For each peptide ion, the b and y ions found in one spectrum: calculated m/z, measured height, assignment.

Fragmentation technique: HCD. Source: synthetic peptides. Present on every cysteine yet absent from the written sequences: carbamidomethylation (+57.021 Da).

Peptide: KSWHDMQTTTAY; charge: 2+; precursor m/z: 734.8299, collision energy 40
182.081(999) y1
216.134(74) b2
253.118(310) y2
393.174(210) b6^2
402.214(45) b3
457.203(201) b7^2
507.727(85) b8^2
539.273(254) b4
654.299(315) b5
785.340(317) b6
913.398(194) b7
1014.446(39) b8

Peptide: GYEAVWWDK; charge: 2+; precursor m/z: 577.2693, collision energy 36
147.113(420) y1
221.092(985) b2
262.140(732) y2
350.135(306) b3
421.172(132) b4
448.219(999) y3
634.298(942) y4
733.367(180) y5
804.404(303) y6
933.446(284) y7

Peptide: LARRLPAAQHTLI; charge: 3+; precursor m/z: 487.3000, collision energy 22
132.102(166) y1
185.128(28) b2
245.186(705) y2
249.169(15) b4^2
305.711(30) b5^2
346.234(97) y3
425.275(13) b8^2
483.293(21) y4
489.304(135) b9^2
557.833(855) b10^2
608.357(999) b11^2
664.899(319) b12^2
673.904(98) y12^2

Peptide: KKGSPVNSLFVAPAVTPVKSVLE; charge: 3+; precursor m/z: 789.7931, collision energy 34
129.102(999) b2^2
148.060(611) y1
257.197(60) b2
261.145(445) y2
314.219(17) b3
386.234(104) y7^2
399.727(103) b8^2
401.251(110) b4
436.758(19) y8^2
456.269(174) b9^2
498.303(47) b5
529.803(342) b10^2
570.337(217) y11^2
575.340(377) y5
579.338(233) b11^2
597.372(110) b6
605.856(79) y12^2
614.856(235) b12^2
663.382(62) b13^2
674.408(35) y6
698.901(75) b14^2
711.415(114) b7
748.435(33) b15^2
771.461(639) y7
798.447(104) b8
847.485(17) b17^2
872.509(309) y8
911.531(155) b9
971.577(97) y9
1004.583(24) b20^2
1042.614(105) y10
1058.599(197) b10
1139.667(422) y11
1157.668(156) b11
1210.704(95) y12
1228.705(259) b12

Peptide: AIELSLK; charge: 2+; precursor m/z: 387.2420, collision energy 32
147.113(491) y1
185.128(373) b2
230.660(2) y4^2
260.197(433) y2
314.171(31) b3
347.229(699) y3
351.723(16) y6^2
427.255(2) b4
460.313(381) y4
514.287(2) b5
589.356(999) y5
702.440(89) y6